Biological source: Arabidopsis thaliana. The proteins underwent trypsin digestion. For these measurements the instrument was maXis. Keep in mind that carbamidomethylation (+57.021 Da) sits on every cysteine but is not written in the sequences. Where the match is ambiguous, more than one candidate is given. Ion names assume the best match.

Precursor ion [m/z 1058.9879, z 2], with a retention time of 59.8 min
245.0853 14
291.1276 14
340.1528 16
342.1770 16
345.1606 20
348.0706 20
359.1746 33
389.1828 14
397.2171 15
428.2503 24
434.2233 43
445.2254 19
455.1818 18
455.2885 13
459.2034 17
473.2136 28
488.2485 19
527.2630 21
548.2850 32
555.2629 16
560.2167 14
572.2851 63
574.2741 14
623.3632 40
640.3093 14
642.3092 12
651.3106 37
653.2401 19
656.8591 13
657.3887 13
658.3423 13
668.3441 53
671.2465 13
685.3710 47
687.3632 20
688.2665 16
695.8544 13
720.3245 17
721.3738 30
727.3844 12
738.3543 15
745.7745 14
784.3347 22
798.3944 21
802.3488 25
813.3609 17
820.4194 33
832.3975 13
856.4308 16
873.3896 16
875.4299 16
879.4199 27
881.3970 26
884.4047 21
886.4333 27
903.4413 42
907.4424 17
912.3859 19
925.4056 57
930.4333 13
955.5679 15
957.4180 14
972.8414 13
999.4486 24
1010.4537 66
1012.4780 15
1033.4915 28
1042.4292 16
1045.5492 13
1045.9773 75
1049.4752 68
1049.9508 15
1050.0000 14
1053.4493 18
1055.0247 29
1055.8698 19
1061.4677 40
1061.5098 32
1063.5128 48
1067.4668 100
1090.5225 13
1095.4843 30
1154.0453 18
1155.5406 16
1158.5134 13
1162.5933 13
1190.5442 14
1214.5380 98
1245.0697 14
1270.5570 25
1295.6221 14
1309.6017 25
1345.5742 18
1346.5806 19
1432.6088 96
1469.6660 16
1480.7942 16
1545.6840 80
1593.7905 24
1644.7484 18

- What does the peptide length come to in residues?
  It contains 19 residues.

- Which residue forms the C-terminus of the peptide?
  Lysine (K)

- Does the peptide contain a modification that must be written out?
  No modification to report.

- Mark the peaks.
  y_4 = 434.2233, y_7 = 721.3738, y_8 = 881.3970, y_9 = 1010.4537, y_10 = 1067.4668, y_11 = 1214.5380, y_12 = 1345.5742, y_13 = 1432.6088, y_14 = 1545.6840, y_15 = 1644.7484, b_3 = 342.1770, b_4 = 473.2136, b_5 = 572.2851, b_6 = 685.3710, b_8 = 903.4413, b_5-NH3 = 555.2629, b_6-NH3 = 668.3441, b_9-NH3 = 1033.4915, b_10-NH3 = 1090.5225, a_4 = 445.2254, precursor-H2O++ = 1050.0000, NMV internal = 345.1606, NNMV internal = 459.2034, y_12 isotope = 1346.5806

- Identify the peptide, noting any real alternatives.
  LNNMVISMFGECSSITDAK, confident

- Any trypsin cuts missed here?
  No.

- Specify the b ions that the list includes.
  b3, b4, b5, b6 and b8.

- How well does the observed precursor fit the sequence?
  The computed m/z is 1058.9892; the error is therefore -1.3 ppm.